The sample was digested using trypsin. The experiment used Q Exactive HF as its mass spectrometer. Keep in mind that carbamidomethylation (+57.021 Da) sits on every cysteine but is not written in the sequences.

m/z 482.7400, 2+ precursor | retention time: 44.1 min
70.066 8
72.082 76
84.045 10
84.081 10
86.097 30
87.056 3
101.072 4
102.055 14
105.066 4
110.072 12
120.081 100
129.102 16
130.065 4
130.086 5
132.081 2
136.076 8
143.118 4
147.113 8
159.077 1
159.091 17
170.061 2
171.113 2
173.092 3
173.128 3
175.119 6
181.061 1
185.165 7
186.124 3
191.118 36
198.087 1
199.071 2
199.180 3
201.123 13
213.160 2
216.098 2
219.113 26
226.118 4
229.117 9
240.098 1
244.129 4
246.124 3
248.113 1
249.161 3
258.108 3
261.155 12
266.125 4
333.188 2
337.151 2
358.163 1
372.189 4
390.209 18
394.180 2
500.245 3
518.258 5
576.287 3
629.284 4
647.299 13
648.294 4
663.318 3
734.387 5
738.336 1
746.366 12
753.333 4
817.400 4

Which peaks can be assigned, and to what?
120.081  immonium F
72.082  immonium V
191.118  a2
219.113  b2
129.102  y1-H2O
102.055  immonium E
201.123  internal-VE-CO
647.299  y5
261.155  y2
746.366  y6
84.081  immonium K-NH3
84.045  immonium E-H2O
229.117  internal-VE
147.113  y1
518.258  y4
130.086  y1-NH3
372.189  y3-NH3
817.400  y7
143.118  internal-AV-CO
101.072  immonium Q
629.284  y5-H2O
244.129  y2-NH3
500.245  y4-H2O
87.056  immonium N
258.108  internal-EQ
171.113  internal-AV
240.098  internal-EQ-H2O
358.163  internal-VEE

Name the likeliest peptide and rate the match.
FAVEEQNK (near certain)

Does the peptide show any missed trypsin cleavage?
Zero.